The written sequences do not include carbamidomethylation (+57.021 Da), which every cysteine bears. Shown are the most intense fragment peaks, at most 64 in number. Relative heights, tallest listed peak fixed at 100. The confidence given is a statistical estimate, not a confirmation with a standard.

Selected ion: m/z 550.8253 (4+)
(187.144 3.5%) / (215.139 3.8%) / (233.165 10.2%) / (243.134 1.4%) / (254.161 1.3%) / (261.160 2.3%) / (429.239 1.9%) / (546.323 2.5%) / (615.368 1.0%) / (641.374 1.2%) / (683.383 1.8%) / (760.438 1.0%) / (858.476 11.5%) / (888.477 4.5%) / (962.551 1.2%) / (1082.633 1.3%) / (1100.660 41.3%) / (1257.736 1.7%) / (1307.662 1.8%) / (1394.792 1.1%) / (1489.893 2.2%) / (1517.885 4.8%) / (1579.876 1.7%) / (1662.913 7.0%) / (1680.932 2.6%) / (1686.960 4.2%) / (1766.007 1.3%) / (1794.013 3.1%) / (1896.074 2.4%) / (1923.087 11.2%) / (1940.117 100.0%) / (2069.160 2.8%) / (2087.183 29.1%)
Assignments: y5 at 546.323, y6 +H at 683.383, y16 at 1686.960, y18 +PR at 1940.117, y19 +F at 2087.183, b2 +IF at 261.160, b14 at 1517.885, y19-H2O at 2069.160, a2 at 233.165, a14 at 1489.893, int(TL-CO) at 187.144, int(TL) at 215.139, int(PR) at 254.161
Best match: IFPRPTSGPLRPVVHGQTLK [90%]
Modifications: none | Theoretical neutral mass: 2199.2640 Da | Precursor mass error: +3.7 ppm | Share of listed intensity explained: 63% | Bond coverage: 5 of 19 | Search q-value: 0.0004 | Neutral mass: 2199.272 Da | Residues the ladder does not order: P3-R4, P5-V14, G16-K20

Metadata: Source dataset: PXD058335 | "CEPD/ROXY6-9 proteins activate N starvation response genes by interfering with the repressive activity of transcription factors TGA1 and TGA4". Organism of origin: Arabidopsis thaliana. Sample details: strain: Col-0; material: root; treatment: biotin 150 µM, 1 h; extract: streptavidin pull-down of biotinylated proteins. Digested with trypsin. The data come from Q Exactive HF. Charge deconvolution was applied to those fragments whose charge was readable.